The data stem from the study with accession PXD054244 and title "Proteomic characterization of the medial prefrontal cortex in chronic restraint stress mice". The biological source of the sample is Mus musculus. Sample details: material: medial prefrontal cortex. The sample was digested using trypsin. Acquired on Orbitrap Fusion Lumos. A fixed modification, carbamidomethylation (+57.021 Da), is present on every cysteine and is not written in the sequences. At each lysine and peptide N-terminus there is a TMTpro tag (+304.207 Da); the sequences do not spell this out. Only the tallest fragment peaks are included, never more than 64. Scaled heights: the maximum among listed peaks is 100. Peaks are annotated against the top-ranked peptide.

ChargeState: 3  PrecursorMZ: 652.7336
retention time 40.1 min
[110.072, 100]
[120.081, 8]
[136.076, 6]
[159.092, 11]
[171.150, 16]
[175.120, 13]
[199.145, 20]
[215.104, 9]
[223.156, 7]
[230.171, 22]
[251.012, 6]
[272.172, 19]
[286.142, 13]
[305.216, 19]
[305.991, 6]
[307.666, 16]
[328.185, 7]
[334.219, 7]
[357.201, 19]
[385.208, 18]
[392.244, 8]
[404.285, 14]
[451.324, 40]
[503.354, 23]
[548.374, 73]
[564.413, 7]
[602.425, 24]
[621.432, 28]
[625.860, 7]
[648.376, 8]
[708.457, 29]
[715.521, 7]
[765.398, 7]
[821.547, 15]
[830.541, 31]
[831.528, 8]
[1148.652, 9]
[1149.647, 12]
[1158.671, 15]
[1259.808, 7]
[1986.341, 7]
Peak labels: 451.324 [y1 +K], 548.374 [y2 +P], 404.285 [b1 +V], 503.354 [b2 +V], 602.425 [b3 +V], 715.521 [b4 +L], 830.541 [b5 +D], 1158.671 [b8 +VND], 648.376 [b9²⁺ +H], 171.150 [internal-VV-CO], 199.145 [internal-VV], 215.104 [internal-DV], 110.072 [imm. H], 305.216 [tag ion]
Proposed sequence: VVVLDVNDHIPK - firm, 99%
Intensity explained: 55%
Backbone bonds with an ion: 9 of 11
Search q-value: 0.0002
Protein match: Protocadherin gamma A11 (Pcdhga11, Q91XY8)